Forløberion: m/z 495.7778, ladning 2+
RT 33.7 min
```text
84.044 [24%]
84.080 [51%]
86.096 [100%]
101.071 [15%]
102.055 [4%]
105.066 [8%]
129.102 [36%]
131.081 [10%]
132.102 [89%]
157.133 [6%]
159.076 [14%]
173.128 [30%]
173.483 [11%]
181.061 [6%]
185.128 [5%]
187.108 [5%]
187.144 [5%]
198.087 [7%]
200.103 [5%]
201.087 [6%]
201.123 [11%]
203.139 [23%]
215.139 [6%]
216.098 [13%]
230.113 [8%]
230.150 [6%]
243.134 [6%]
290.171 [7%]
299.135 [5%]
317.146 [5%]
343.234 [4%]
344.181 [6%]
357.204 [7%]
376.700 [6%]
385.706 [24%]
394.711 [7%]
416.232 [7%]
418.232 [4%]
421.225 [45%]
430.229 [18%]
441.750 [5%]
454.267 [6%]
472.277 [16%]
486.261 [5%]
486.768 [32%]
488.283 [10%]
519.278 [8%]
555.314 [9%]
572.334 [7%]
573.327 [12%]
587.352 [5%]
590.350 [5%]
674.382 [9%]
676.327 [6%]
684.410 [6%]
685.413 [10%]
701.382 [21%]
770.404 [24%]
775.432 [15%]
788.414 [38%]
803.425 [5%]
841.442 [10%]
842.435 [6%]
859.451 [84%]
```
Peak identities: 132.102 [y1], 203.139 [y2], 290.171 [y3], 418.232 [y4], 519.278 [y5], 230.150 [b2], 343.234 [b3], 472.277 [b4], 573.327 [b5], 701.382 [b6], 788.414 [b7], 394.711 [b7++], 859.451 [b8], 430.229 [b8++], 185.128 [y2-H2O], 454.267 [b4-H2O], 555.314 [b5-H2O], 770.404 [b7-H2O], 385.706 [b7-H2O++], 841.442 [b8-H2O], 421.225 [b8-H2O++], 486.768 [p-H2O++], 131.081 [internal SA-CO], 159.076 [internal SA], 187.144 [internal TL-CO], 198.087 [internal QS-H2O], 215.139 [internal TL], 216.098 [internal QS], 230.113 [internal TQ], 243.134 [internal LE], 299.135 [internal TQS-H2O], 317.146 [internal TQS], 344.181 [internal TLE], 84.044 [imm(E-H2O)], 84.080 [imm(K-NH3)], 86.096 [imm(L/I)], 101.071 [imm(Q)], 102.055 [imm(E)]
Leading candidate: KTLETQSAL
Confidence: 0.99
Calculated mass: 989.5393 Da | Precursor error: +1.7 ppm | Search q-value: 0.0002 | Observed mass: 989.541 Da

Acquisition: The sample derives from Homo sapiens. Sample details: run type: fraction series; strain: SK-N-MC expressing HLA-A*02:01; material: cells; health: Ewing sarcoma; treatment: interferon gamma; dose: 100 IU/mL; time: 24 h; extract: HLA class I peptides (bb7.2 immunoprecipitation); fraction: 2. Prep note: protease digestion skipped. The peptide ions were fragmented by HCD; the mass spectrometer was Orbitrap Fusion.